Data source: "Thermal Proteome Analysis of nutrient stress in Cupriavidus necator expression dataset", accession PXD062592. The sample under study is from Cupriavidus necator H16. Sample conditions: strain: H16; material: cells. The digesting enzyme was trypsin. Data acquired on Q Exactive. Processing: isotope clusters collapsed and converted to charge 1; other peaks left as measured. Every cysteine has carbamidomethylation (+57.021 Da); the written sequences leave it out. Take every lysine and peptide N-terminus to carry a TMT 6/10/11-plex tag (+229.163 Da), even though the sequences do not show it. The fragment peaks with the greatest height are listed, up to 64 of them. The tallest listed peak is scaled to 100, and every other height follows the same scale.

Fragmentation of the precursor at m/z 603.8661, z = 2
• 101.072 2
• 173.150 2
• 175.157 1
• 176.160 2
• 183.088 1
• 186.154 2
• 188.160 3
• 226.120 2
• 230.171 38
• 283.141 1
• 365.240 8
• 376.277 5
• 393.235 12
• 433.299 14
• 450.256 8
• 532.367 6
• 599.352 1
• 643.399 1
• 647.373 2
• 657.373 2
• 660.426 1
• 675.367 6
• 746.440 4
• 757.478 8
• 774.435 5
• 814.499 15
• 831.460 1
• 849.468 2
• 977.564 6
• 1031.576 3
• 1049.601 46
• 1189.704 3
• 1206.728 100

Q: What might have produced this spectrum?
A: YGPQVGK
Probability: 0.99

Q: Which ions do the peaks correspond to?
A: immonium Q at 101.072, tag ion at 230.171, internal GPQ at 283.141, a1+ at 365.240, y1+ at 376.277, b1+ at 393.235, y2+ at 433.299, b2+ at 450.256, y3+ at 532.367, y4-NH3+ at 643.399, a4+ at 647.373, y4+ at 660.426, b4+ at 675.367, a5+ at 746.440, y5+ at 757.478, b5+ at 774.435, y6+ at 814.499, b6+ at 831.460, precursor+ at 1206.728